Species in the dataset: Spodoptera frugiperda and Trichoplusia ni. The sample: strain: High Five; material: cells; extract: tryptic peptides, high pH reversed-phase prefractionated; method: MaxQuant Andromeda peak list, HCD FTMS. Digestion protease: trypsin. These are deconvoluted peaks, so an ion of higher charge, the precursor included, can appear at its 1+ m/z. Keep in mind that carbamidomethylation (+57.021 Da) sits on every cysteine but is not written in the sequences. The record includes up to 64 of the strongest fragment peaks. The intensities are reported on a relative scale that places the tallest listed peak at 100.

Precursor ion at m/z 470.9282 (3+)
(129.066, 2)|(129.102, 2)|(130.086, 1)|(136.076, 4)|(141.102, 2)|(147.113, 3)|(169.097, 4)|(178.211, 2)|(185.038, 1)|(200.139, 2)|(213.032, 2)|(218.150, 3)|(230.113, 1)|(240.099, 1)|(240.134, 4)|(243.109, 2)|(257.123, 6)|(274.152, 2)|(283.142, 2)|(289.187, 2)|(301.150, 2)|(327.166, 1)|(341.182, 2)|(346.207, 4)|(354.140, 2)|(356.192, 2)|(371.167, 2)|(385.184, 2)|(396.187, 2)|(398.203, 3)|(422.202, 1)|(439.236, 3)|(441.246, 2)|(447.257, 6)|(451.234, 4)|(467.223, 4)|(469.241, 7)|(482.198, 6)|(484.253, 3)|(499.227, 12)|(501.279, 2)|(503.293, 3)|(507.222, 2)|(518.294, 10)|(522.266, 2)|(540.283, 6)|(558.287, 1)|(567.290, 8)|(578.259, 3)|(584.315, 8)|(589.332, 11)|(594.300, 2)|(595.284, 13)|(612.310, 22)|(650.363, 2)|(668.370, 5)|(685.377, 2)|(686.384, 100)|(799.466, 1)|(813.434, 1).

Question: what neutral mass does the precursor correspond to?
1409.763 Da, found by subtracting 1.00728 from the m/z and multiplying the difference by 3.

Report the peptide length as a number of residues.
15 residues.

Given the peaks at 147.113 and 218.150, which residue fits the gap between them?
Observed 71.037, residue mass 71.037, matched to alanine (A).

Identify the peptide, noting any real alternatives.
* GAQQNIIPAATGAAK (99%)

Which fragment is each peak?
- 147.113: y1
- 218.150: y2
- 289.187: y3
- 346.207: y4
- 447.257: y5
- 518.294: y6
- 589.332: y7
- 686.384: y8
- 799.466: y9
- 129.066: b2
- 257.123: b3
- 385.184: b4
- 499.227: b5
- 612.310: b6
- 129.102: y1-H2O
- 130.086: y1-NH3
- 200.139: y2-H2O
- 668.370: y8-H2O
- 240.099: b3-NH3
- 482.198: b5-NH3
- 594.300: b6-H2O
- 595.284: b6-NH3
- 584.315: a6
- 141.102: int PA-CO
- 169.097: int PA
- 230.113: int ATG
- 240.134: int PAA
- 243.109: int QN
- 301.150: int AATG
- 341.182: int PAAT
- 356.192: int QNI
- 371.167: int QQN
- 398.203: int PAATG
- 469.241: int PAATGA
- 484.253: int QQNI

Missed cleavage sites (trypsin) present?
Zero missed sites.

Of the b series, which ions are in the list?
b2, b3, b4, b5 and b6.

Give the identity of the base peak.
The ion y8 gives the peak at m/z 686.384; it corresponds to the last 8 residues (PAATGAAK), charge 1+.

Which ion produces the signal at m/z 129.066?
The ion b2 gives the peak at m/z 129.066; it corresponds to the first 2 residues (GA), charge 1+.